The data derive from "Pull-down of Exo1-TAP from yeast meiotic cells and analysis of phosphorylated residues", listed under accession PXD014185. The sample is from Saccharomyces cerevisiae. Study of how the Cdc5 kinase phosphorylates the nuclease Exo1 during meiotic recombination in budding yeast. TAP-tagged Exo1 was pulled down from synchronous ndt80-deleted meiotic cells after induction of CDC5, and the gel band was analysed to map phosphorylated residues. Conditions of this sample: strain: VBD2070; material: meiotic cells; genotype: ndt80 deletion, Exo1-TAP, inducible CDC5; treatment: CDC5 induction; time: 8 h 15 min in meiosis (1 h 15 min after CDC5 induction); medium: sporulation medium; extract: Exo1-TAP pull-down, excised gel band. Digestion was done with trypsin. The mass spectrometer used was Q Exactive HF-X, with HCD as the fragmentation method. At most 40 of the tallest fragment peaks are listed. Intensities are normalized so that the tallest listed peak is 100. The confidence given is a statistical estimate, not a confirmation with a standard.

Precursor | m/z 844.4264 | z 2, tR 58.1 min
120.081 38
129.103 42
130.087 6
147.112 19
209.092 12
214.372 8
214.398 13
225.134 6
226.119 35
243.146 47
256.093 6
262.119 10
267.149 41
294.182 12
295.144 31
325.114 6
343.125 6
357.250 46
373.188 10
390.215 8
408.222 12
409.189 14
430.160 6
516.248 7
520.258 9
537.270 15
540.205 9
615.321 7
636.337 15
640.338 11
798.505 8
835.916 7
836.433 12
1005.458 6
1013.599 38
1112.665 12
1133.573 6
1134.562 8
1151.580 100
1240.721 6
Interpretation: FFNKPSMTVVENFK
Confidence: very high, 99%
Modified residues: none | Molecular formula: C79H118N18O21S | Explained intensity: 65% | Bonds covered: 7 of 13 | Protein match: Exodeoxyribonuclease 1 (EXO1, P39875) | Position in protein: 447-460
Ion assignments: 147.11 (y1 +K) | 294.18 (y2 +F) | 408.22 (y3 +N) | 537.27 (y4 +E) | 636.34 (y5 +V) | 640.34 (y11(2+)) | 295.14 (b2 +FF) | 409.19 (b3 +N) | 1151.58 (b10) | 129.10 (y1-18) | 130.09 (y1-17) | 390.22 (y3-18) | 520.26 (b4-17) | 1133.57 (b10-18) | 1134.56 (b10-17) | 267.15 (a2) | 835.92 (precursor-17(2+)) | 243.15 (int. NK) | 262.12 (int. FN) | 516.25 (int. PSMTV) | 615.32 (int. PSMTVV) | 120.08 (imm(F))